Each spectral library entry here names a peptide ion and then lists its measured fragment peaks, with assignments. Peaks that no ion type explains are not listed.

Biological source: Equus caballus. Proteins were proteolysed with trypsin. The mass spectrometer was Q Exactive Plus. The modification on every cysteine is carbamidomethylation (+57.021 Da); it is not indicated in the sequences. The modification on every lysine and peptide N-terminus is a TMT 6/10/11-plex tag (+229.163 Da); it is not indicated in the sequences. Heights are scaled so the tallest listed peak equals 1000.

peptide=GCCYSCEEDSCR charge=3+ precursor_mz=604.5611
102.055  130 = imm. E
133.043  228 = imm. C(cam)
136.076  659 = imm. Y
158.092  91 = y1-17
175.119  207 = y1
230.170  1000 = intact tag
422.181  211 = y3
447.221  200 = b2
537.215  83 = y4
579.256  191 = a3
607.254  273 = b3
666.249  133 = y5
795.294  97 = y6
955.329  92 = y7
1042.376  81 = y8
Confidence: almost certain

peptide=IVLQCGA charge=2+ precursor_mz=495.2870
101.071  226 = imm. Q
133.043  393 = imm. C(cam)
147.076  193 = y2
190.064  44 = CG-28 internal
218.059  120 = CG internal
230.170  288 = intact tag
242.149  35 = LQ internal
289.096  89 = y3-18
307.106  127 = y3
315.259  161 = a1
343.254  492 = b1
414.328  73 = a2
442.322  1000 = b2
527.411  63 = a3
555.406  678 = b3
655.468  73 = a4
683.465  234 = b4
Confidence: highly likely

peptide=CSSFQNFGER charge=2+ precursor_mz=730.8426
101.071  99 = imm. Q
102.055  72 = imm. E
112.087  75 = imm. R-17
120.081  349 = imm. F
158.092  124 = y1-17
175.119  396 = y1
230.170  1000 = intact tag
344.156  74 = y3-17
362.207  110 = a1
390.202  143 = b1
477.230  83 = b2
564.263  152 = b3
711.331  126 = b4
839.388  131 = b5
953.435  138 = b6
984.453  74 = y8
1071.482  136 = y9
Confidence: almost certain

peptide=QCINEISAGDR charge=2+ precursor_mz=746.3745
112.087  129 = imm. R-17
158.092  188 = y1-17
175.118  1000 = y1
230.170  624 = intact tag
244.092  136 = NE internal
273.119  99 = y2-17
330.140  154 = y3-17
330.233  244 = a1
358.228  362 = b1
401.179  91 = y4-17
418.205  92 = y4
488.211  60 = y5-17
490.266  127 = a2
505.237  129 = y5
517.205  83 = CINE internal
518.260  299 = b2
603.352  77 = a3
618.318  259 = y6
631.343  154 = b3
737.367  160 = parent-18^2+
737.860  264 = parent-17^2+
844.373  61 = y8-17
846.433  152 = a5
861.401  155 = y8
874.426  454 = b5
974.489  102 = y9
987.510  172 = b6
1074.546  78 = b7
1134.519  255 = y10
Confidence: almost certain

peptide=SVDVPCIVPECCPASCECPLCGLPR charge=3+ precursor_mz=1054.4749
133.043  117 = imm. C(cam)
169.097  67 = PA internal
175.119  151 = y1
199.107  137 = PE-28 internal
227.102  232 = PE internal
230.095  143 = PC-28 internal
230.170  153 = intact tag
255.144  72 = y2-17
258.090  162 = PC internal
272.171  414 = y2
321.068  75 = CC internal
371.174  132 = PCI internal
387.134  182 = PEC internal
416.272  90 = b2
442.277  158 = y4
531.297  820 = b3
547.161  113 = PECC internal
602.305  87 = y5
630.365  1000 = b4
812.440  246 = y7
887.451  438 = b6
1000.531  340 = b7
1031.916  91 = y17^2+
1099.599  459 = b8
1101.521  124 = y9
1261.560  103 = y10
1348.591  167 = y11
1516.665  308 = y13
Confidence: almost certain

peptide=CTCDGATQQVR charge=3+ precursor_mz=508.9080
101.071  157 = imm. Q
112.087  89 = imm. R-17
133.043  236 = imm. C(cam)
158.092  128 = y1-17
175.118  450 = y1
230.113  123 = GAT internal
230.169  1000 = intact tag
274.187  146 = y2
390.200  325 = b1
463.252  115 = a2
491.248  335 = b2
513.279  112 = y4-17
530.305  340 = y4
631.349  425 = y5
741.395  90 = y7-18
759.409  124 = y7
766.300  202 = b4
823.326  270 = b5
Confidence: almost certain